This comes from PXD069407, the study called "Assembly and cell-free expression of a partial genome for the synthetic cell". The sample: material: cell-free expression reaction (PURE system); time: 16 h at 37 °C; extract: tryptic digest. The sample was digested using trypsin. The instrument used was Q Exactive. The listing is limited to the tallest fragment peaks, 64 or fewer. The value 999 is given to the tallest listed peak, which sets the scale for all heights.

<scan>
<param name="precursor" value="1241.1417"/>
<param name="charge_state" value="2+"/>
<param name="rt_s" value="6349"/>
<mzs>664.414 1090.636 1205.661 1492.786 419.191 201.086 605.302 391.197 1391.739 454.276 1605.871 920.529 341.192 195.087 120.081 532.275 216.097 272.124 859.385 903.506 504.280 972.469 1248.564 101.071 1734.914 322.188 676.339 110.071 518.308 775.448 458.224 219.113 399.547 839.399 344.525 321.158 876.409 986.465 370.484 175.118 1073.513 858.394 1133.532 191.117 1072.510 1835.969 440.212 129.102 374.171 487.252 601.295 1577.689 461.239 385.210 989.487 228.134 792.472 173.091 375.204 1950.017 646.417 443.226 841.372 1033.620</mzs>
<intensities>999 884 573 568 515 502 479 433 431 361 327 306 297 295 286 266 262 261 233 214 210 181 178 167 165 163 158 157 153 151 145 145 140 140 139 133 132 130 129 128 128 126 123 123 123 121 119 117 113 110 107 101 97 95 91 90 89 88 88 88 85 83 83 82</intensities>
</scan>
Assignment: AEAFLNTELTWDGIQQPLLGHK
Estimated confidence: almost certain, 99%
Mods: none
Molecular formula: C113H173N29O34
Mass error: -0.5 ppm
Backbone bonds with an ion: 17 of 21
Protein: Methionine--tRNA ligase (metG, Q8X7E7)
Observed mass: 2480.269 Da
Order not shown by the fragments: A1-E2, P17-L18, G20-K22
Assignments:
| m/z | ion |
|---|---|
| 101.071 | imm Q |
| 110.071 | imm H |
| 120.081 | imm F |
| 129.102 | y1-H2O |
| 173.091 | a2 |
| 191.117 | int(AF-CO) |
| 195.087 | int(GH) |
| 201.086 | b2 |
| 216.097 | int(NT) |
| 219.113 | int(AF) |
| 228.134 | int(LN) |
| 272.124 | b3 |
| 341.192 | y3 |
| 375.204 | int(FLN) |
| 391.197 | a4 |
| 419.191 | b4 |
| 454.276 | y4 |
| 458.224 | int(LNTE) |
| 461.239 | int(EAFL) |
| 504.280 | a5 |
| 518.308 | int(PLLGH) |
| 532.275 | b5 |
| 664.414 | y6 |
| 775.448 | y7-NH3 |
| 792.472 | y7 |
| 858.394 | b8-H2O |
| 859.385 | b8-NH3 |
| 876.409 | b8 |
| 903.506 | y8-NH3 |
| 920.529 | y8 |
| 972.469 | b9-NH3 |
| 989.487 | b9 |
| 1033.620 | y9 |
| 1073.513 | b10-NH3 |
| 1090.636 | y10 |
| 1205.661 | y11 |
| 1391.739 | y12 |
| 1492.786 | y13 |
| 1605.871 | y14 |
| 1734.914 | y15 |
| 1835.969 | y16 |
| 1950.017 | y17 |